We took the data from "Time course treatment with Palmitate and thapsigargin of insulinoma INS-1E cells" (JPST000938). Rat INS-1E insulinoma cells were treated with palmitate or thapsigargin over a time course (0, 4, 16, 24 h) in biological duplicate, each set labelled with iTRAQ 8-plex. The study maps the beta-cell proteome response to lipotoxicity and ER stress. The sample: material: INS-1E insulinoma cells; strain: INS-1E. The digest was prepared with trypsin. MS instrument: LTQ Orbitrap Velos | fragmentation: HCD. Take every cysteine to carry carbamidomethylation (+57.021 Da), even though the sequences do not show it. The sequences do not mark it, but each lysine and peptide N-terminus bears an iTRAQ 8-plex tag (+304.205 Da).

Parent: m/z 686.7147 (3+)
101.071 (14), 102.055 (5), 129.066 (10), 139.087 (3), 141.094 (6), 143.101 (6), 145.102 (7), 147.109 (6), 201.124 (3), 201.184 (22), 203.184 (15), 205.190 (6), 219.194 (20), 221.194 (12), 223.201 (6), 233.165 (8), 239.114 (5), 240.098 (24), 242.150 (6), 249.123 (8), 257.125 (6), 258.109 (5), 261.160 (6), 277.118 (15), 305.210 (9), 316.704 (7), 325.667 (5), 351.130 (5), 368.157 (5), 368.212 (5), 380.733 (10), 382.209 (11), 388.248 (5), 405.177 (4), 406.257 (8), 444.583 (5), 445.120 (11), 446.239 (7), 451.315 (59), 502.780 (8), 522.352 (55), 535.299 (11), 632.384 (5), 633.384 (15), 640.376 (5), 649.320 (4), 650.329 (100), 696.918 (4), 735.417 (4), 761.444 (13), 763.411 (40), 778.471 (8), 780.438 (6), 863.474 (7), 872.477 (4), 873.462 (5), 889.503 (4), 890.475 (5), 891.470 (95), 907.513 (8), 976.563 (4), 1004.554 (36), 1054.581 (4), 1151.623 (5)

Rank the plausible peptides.
* TEDIQLFEQQAK (99%)

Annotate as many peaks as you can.
Q immonium: 101.071
E immonium: 102.055
internal-LF-CO: 233.165
internal-EQ-H2O: 240.098
internal-IQ: 242.150
internal-FE-CO: 249.123
internal-QQ: 257.125
internal-EQ: 258.109
internal-LF: 261.160
internal-FE: 277.118
cleaved tag: 305.210
internal-FEQ: 405.177
b1: 406.257
y1: 451.315
y2: 522.352
b2: 535.299
y3-NH3: 633.384
b3: 650.329
a4: 735.417
y4-NH3: 761.444
b4: 763.411
y4: 778.471
a5: 863.474
b5-H2O: 873.462
y5-H2O: 889.503
b5: 891.470
y5: 907.513
a6: 976.563
b6: 1004.554
y6: 1054.581
b7: 1151.623

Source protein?
Uncharacterized protein C3orf38 homolog (Q66H33, Rattus norvegicus), residues 114 to 125 (shared; other genes: 1).

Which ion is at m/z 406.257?
That's b1 at m/z 406.257, in other words the first residue (T), charge 1+.

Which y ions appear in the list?
y1, y2, y4, y5 and y6.